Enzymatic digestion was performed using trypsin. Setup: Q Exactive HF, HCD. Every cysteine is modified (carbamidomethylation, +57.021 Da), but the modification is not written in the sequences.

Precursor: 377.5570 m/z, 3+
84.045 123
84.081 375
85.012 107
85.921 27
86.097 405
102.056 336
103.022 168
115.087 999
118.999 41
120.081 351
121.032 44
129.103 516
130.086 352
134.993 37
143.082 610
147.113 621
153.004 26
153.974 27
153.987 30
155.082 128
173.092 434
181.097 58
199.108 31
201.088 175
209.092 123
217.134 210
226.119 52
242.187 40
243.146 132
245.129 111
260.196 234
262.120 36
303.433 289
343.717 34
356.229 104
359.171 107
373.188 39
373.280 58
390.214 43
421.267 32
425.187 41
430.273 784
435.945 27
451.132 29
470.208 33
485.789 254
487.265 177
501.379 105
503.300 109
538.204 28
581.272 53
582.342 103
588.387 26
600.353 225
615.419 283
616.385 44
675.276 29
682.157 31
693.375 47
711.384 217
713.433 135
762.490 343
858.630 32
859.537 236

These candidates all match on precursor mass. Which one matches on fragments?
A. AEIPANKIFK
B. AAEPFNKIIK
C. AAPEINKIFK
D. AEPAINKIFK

Candidate B.

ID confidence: high, 99%
Ion assignments: {"immonium E-H2O": 84.05, "immonium K-NH3": 84.08, "immonium L/I": 86.10, "immonium E": 102.06, "a2": 115.09, "immonium F": 120.08, "y1-H2O": 129.10, "y1-NH3": 130.09, "b2": 143.08, "y1": 147.11, "int(AE-CO)": 173.09, "int(AE)": 201.09, "int(PF-CO)": 217.13, "y2-H2O": 242.19, "int(NK)": 243.15, "int(PF)": 245.13, "y2": 260.20, "int(FN)": 262.12, "int(NKI)": 356.23, "int(PFN)": 359.17, "y3": 373.28, "int(FNK)": 390.21, "y7²⁺": 430.27, "y8-H2O²⁺": 485.79, "int(PFNK)": 487.27, "y4": 501.38, "int(FNKI)": 503.30, "int(PFNKI)": 600.35, "y5": 615.42, "int(PFNKII)": 713.43, "y6": 762.49, "y7": 859.54}